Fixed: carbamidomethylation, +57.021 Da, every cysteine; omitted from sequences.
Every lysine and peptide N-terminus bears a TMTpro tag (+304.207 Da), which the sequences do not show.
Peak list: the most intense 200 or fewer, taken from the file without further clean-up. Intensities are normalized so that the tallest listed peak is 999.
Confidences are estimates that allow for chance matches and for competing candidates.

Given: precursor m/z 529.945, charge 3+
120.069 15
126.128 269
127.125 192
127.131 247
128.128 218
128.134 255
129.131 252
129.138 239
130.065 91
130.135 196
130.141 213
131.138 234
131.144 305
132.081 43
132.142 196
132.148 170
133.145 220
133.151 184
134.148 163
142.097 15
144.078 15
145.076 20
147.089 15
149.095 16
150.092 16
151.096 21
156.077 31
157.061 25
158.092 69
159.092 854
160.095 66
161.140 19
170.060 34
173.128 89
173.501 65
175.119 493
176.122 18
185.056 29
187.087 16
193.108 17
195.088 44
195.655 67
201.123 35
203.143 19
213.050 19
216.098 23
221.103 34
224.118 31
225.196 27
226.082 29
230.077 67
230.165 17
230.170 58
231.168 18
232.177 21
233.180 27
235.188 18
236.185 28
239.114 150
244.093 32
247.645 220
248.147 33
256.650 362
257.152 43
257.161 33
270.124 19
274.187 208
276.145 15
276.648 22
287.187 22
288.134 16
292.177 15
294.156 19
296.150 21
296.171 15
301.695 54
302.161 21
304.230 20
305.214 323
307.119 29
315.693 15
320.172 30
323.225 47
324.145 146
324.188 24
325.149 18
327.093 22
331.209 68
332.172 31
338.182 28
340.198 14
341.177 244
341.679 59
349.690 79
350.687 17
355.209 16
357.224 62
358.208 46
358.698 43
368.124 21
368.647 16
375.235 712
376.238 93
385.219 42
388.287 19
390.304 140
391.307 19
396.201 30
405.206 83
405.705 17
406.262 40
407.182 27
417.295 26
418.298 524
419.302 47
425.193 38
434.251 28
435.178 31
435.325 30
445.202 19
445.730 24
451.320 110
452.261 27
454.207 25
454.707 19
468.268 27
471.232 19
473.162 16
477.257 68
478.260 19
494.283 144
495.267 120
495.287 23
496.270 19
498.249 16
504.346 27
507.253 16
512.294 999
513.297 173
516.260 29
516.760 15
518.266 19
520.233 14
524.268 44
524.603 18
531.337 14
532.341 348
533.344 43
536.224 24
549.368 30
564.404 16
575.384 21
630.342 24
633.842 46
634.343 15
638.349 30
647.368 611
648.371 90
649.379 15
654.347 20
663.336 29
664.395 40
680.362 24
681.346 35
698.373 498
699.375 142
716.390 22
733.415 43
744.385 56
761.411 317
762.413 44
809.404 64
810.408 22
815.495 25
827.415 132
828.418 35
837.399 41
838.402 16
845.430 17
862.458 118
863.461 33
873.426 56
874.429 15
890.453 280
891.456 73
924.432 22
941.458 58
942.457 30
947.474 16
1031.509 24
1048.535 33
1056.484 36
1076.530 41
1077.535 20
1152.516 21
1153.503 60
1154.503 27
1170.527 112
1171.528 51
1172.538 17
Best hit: LNDNEWHTVR
Confidence in the match: almost certain, 99%
PTMs: only the fixed ones | Calculated mass: 1586.8126 Da | Bonds covered: 9 of 9 | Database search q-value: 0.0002 | Neutral mass: 1586.813 Da | Order not fixed by the main ion series: none
Peak assignments: 175.119 [y1], 274.187 [y2], 375.235 [y3], 512.294 [y4], 256.650 [y4²⁺], 698.373 [y5], 349.690 [y5²⁺], 827.415 [y6], 941.458 [y7], 471.232 [y7²⁺], 1056.484 [y8], 1170.527 [y9], 418.298 [b1], 532.341 [b2], 647.368 [b3], 761.411 [b4], 890.453 [b5], 1076.530 [b6], 158.092 [y1-NH3], 257.161 [y2-NH3], 357.224 [y3-H2O], 358.208 [y3-NH3], 494.283 [y4-H2O], 495.267 [y4-NH3], 247.645 [y4-H2O²⁺], 680.362 [y5-H2O], 681.346 [y5-NH3], 341.177 [y5-NH3²⁺], 809.404 [y6-H2O], 405.206 [y6-H2O²⁺], 924.432 [y7-NH3], 520.233 [y8-NH3²⁺], 1152.516 [y9-H2O], 1153.503 [y9-NH3], 630.342 [b3-NH3], 744.385 [b4-NH3], 873.426 [b5-NH3], 390.304 [a1], 504.346 [a2], 733.415 [a4], 862.458 [a5], 1048.535 [a6], 524.268 [prec-NH3³⁺], 173.128 [int(TV-CO)], 201.123 [int(TV)], 216.098 [int(NE-CO)], 221.103 [int(HT-H2O)], 226.082 [int(NE-H2O)], 230.077 [int(ND)], 239.114 [int(HT)], 244.093 [int(NE)], 296.150 [int(WH-CO)], 320.172 [int(HTV-H2O)], 324.145 [int(WH)], 338.182 [int(HTV)], 407.182 [int(WHT-H2O)], 425.193 [int(WHT)], 473.162 [int(NDNE)], 159.092 [immonium W], 305.214 [whole tag], 126.128 [tag reporter], 127.125 [tag reporter], 127.131 [tag reporter], 128.128 [tag reporter], 128.134 [tag reporter], 129.131 [tag reporter], 129.138 [tag reporter], 130.135 [tag reporter], 130.141 [tag reporter], 131.138 [tag reporter], 131.144 [tag reporter], 132.142 [tag reporter], 132.148 [tag reporter], 133.145 [tag reporter], 133.151 [tag reporter], 134.148 [tag reporter], 160.095 [immonium W M+1], 176.122 [y1 M+1], 248.147 [y4-H2O²⁺ M+1], 257.152 [y4²⁺ M+1], 325.149 [int(WH) M+1], 341.679 [y5-NH3²⁺ M+1], 376.238 [y3 M+1], 391.307 [a1 M+1], 405.705 [y6-H2O²⁺ M+1], 419.302 [b1 M+1], 495.287 [y4-H2O M+1], 496.270 [y4-NH3 M+1], 513.297 [y4 M+1], 524.603 [prec-NH3³⁺ M+1], 533.344 [b2 M+1], 648.371 [b3 M+1], 649.379 [b3 M+2], 699.375 [y5 M+1], 762.413 [b4 M+1], 810.408 [y6-H2O M+1], 828.418 [y6 M+1], 863.461 [a5 M+1], 874.429 [b5-NH3 M+1], 891.456 [b5 M+1], 942.457 [y7 M+1], 1077.535 [b6 M+1], 1154.503 [y9-NH3 M+1], 1171.528 [y9 M+1], 1172.538 [y9 M+2]

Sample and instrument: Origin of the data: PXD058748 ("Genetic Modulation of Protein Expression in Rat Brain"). The sample was sourced from Rattus norvegicus. Conditions of this sample: material: whole brain. Enzymatic digestion was performed using trypsin. MS2 spectra: HCD, acquired on Orbitrap Fusion.